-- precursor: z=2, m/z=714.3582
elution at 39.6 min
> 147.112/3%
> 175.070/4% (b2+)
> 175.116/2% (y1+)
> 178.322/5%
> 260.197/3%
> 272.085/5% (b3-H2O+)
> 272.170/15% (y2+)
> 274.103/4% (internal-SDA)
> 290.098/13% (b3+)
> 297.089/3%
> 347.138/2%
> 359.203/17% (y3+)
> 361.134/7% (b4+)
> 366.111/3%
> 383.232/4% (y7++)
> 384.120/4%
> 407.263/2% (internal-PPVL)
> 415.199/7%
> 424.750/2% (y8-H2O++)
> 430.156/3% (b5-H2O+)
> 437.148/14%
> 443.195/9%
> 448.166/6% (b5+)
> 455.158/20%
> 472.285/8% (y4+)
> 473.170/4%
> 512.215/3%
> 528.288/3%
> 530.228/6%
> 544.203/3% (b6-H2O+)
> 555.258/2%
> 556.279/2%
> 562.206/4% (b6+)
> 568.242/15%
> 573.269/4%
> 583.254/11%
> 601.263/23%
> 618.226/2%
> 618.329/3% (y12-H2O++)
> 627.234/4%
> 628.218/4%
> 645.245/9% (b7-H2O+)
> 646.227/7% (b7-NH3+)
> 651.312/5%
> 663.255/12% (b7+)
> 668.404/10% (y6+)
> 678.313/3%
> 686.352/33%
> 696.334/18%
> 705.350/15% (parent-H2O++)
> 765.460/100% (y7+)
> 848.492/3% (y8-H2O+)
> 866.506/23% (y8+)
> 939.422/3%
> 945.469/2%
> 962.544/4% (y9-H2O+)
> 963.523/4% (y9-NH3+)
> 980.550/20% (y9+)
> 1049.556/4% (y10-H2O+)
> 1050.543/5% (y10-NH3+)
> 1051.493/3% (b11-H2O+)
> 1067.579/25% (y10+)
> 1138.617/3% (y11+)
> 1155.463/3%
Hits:
1. SSDASNTPPVLSPR, 0.99
Chemical formula: C59H98N18O23; Calculated monoisotopic mass: 1426.7052 Da; Precursor mass error: -2.4 ppm; Matched intensity: 61%; Bond coverage: 11 of 13; Stretches of unproven order: P9-V10

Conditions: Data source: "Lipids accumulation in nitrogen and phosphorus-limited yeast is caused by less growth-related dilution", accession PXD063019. Species in the dataset: Yarrowia lipolytica and Rhodotorula toruloides. Conditions of this sample: strain: IFO0880; material: cells; method: label-free data-dependent acquisition, Orbitrap Fusion Lumos. Digestion of the proteins employed trypsin. For these spectra the fragmentation method was HCD.